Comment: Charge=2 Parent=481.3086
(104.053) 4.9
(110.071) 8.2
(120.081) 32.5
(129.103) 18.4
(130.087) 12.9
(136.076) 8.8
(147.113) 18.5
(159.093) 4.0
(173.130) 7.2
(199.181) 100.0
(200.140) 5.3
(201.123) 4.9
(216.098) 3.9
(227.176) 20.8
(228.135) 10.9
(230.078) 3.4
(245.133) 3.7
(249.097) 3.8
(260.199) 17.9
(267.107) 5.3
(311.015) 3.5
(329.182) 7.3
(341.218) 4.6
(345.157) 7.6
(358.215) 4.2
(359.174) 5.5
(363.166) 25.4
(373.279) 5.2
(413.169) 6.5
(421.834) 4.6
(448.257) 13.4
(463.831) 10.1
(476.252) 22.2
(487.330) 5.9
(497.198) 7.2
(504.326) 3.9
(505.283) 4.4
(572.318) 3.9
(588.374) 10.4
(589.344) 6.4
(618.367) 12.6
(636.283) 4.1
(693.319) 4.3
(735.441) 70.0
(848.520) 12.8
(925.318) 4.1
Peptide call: LIFTNLIK [90%] / LLFTNILK [10%]
The sequence fits with Ile and with Leu.
PTMs: none
Mass error: +1.9 ppm
Bond coverage: 7 of 7
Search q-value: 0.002
Measured neutral mass: 960.603 Da
Peak identities under the best match: y1 (147.113) | y2 (260.199) | y3 (373.279) | y4 (487.330) | y5 (588.374) | y6 (735.441) | y7 (848.520) | b2 (227.176) | b5 (589.344) | y1-H2O (129.103) | y1-NH3 (130.087) | b5-NH3 (572.318) | a2 (199.181) | int(NL-CO) (200.140) | int(TN) (216.098) | int(NL) (228.135) | int(TNL) (329.182) | int(NLI) (341.218) | int(FTN-H2O) (345.157) | int(FTN) (363.166) | int(IFTN) (476.252) | F immonium (120.081)

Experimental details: Experimental condition: organism: Plasmodium falciparum; strain: NF54; extract: streptavidin pull-down of biotinylated proteins; method: nanoLC-MS/MS Orbitrap Exploris 480 DDA positive mode. Proteins were cut into peptides with trypsin. MS2 fragmentation method: HCD.